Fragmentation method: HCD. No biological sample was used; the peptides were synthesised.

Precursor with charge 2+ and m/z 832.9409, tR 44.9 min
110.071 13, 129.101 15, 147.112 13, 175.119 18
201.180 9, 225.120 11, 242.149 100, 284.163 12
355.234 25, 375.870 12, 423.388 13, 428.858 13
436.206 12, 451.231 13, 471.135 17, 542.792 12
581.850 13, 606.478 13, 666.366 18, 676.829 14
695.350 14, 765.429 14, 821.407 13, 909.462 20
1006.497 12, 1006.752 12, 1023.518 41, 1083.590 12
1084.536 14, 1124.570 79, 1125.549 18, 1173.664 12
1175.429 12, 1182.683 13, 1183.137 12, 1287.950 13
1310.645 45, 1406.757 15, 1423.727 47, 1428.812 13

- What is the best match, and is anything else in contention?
  LQLWTNGSVAYSVAR
Confidence: 99%

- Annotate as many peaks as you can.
  175.12 = y1, 225.12 = b2-NH3, 242.15 = b2, 355.23 = b3, 666.37 = y6, 765.43 = y7, 909.46 = y9, 1006.50 = y10-NH3, 1023.52 = y10, 1124.57 = y11, 1310.65 = y12, 1423.73 = y13

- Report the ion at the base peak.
  m/z 242.149 is identified as b2, representing the first 2 residues (LQ), charge 1+.

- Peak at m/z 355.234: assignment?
  The ion observed at m/z 355.234 is b3. It represents the first 3 residues (LQL), charge 1+.

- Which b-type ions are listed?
  b2 and b3.

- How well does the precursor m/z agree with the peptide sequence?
  Computed m/z 832.9414, giving -0.6 ppm error.